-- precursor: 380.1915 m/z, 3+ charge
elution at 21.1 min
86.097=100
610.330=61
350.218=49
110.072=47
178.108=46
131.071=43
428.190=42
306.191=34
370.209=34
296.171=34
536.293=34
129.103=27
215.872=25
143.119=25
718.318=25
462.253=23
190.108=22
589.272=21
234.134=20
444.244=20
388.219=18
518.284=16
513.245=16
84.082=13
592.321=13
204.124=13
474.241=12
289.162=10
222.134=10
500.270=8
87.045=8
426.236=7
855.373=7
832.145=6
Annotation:
289.162: y2 +NR
474.241: y4 +NA
589.272: y5 +D
718.318: y6 +E
855.373: y7 +H
428.190: y7++
513.245: y9++ +GI
143.119: a2
86.097: immonium L/I
110.072: immonium H
Rank 1: LGIHEDNANR
Chance of being right: 99%
Other possibilities: none
Precursor mass error: -0.0 ppm
Intensity explained: 34%
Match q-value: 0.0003
Protein: Heat shock protein 90 (PF3D7_0708400, Q8IC05)
Position in protein: 466-475
Organism: Plasmodium falciparum
Measured neutral mass: 1137.553 Da

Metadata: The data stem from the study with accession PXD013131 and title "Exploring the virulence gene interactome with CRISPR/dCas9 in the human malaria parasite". Species of origin: Plasmodium falciparum 3D7. Conditions of this sample: strain: 3D7. Peptides were produced with trypsin as the protease. Setup: Q Exactive HF-X, HCD.